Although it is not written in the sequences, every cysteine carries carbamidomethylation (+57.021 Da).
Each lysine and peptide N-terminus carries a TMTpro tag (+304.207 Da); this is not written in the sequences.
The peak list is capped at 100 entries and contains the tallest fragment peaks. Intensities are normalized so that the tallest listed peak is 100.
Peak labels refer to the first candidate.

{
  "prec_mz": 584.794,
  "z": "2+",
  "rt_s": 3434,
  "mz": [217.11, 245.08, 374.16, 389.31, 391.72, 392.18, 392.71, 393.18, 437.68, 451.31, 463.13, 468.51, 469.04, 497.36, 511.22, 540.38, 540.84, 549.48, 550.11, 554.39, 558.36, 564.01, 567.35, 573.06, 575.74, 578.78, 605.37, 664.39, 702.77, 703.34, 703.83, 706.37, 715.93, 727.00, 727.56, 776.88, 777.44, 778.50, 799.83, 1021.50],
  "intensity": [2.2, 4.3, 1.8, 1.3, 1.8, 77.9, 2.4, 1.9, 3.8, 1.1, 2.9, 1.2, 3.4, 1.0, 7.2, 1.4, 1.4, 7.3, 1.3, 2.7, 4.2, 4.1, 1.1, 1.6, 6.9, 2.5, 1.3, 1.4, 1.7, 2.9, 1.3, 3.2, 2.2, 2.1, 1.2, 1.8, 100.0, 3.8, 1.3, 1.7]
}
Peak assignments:
- 392.18: y3
- 463.13: y4
- 706.37: b5
- 777.44: b6
- 575.74: precursor-18^2
- 778.50: b6 M+1
Peptide candidates:
* GAGDTAPFE	99%
Calculated monoisotopic mass: 1167.5733 Da
Share of listed intensity explained: 71%
Bonds covered: 2 of 8
Protein: Putative YciO protein, TsaC/YrdC-like protein (KY5_0474, A0A291Q1M2)
Order not shown by the fragments: G1-T5, P7-E9

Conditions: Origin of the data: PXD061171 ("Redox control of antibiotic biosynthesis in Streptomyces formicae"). This one is from Streptomyces formicae. Digestion was done with trypsin. Mass spectrometer Orbitrap Eclipse, fragmentation CID. MS2 resolution: low (0.5 m/z tolerance).